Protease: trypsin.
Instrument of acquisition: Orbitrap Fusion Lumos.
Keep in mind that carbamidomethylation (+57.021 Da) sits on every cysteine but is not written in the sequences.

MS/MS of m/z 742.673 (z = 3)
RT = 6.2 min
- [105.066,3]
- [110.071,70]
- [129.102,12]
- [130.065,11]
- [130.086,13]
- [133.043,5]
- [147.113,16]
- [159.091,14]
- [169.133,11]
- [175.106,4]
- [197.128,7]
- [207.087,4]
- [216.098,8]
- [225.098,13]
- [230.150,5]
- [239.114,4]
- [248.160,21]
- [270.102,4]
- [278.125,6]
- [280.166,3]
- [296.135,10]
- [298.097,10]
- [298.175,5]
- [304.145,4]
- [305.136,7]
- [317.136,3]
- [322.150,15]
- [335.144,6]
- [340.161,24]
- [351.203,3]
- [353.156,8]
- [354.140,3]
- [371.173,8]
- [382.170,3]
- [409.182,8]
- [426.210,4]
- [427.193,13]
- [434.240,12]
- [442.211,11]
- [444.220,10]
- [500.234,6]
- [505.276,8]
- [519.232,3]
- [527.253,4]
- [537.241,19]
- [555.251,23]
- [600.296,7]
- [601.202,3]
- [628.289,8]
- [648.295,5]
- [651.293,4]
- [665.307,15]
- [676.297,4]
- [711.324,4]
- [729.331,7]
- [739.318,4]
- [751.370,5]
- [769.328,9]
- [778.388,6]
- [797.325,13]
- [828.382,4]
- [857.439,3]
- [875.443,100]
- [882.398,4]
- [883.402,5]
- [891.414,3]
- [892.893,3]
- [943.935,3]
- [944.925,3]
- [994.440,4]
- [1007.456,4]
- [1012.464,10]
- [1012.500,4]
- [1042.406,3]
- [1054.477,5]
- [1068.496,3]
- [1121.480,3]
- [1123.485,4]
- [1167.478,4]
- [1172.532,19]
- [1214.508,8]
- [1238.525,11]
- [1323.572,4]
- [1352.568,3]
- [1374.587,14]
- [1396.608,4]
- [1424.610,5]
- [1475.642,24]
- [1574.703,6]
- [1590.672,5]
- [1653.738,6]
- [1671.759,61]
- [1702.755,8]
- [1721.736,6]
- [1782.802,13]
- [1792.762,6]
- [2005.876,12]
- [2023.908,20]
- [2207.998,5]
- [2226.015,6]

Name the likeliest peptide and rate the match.
#1 TTHSQPVTSDCHPLCAWTK (prob. 99%)

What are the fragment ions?
- y1 +K, 147.11
- y2 +T, 248.16
- y3 +W, 434.24
- y4 +A, 505.28
- y5 +C, 665.31
- y6 +L, 778.39
- y7 +P, 875.44
- y8 +H, 1012.50
- y9 +C, 1172.53
- y11 +SD, 1374.59
- y12 +T, 1475.64
- y13 +V, 1574.70
- y14 +P, 1671.76
- y16++ +SQ, 943.94
- y17 +H, 2023.91
- y17++, 1012.46
- b3 +TTH, 340.16
- b4 +S, 427.19
- b5 +Q, 555.25
- b7 +PV, 751.37
- b10 +TSD, 1054.48
- b11 +C, 1214.51
- b15, 1721.74
- b16 +A, 1792.76
- y1-H2O, 129.10
- y1-NH3, 130.09
- y2-H2O, 230.15
- y7-H2O, 857.44
- y14-H2O, 1653.74
- y15-NH3, 1782.80
- y15-H2O++, 891.41
- b3-H2O, 322.15
- b4-H2O, 409.18
- b5-H2O, 537.24
- b10-NH3++, 519.23
- a2, 175.11
- a5, 527.25
- precursor, 2226.02
- internal-PV-CO, 169.13
- internal-PV, 197.13
- internal-HS-H2O, 207.09
- internal-SQ, 216.10
- internal-HS, 225.10
- internal-TH, 239.11
- internal-CH-CO, 270.10
- internal-PVT-H2O, 280.17
- internal-CH, 298.10
- internal-PVT, 298.18
- internal-HSQ-H2O, 335.14
- internal-HSQ, 353.16
- internal-PLC, 371.17
- internal-PLCA, 442.21
- internal-PVTSD, 500.23
- internal-PLCAW, 628.29
- imm H, 110.07
- imm C(cam), 133.04
- imm W, 159.09

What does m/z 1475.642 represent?
mz=1475.642; ion=y12; description=the last 12 residues (TSDCHPLCAWTK), charge 1+

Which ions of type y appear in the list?
y1, y2, y3, y4, y5, y6, y7, y8, y9, y11, y12, y13, y14, y16 and y17.

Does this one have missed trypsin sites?
Count: 0.

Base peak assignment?
The ion y7 gives the peak at m/z 875.443; it corresponds to the last 7 residues (PLCAWTK), charge 1+.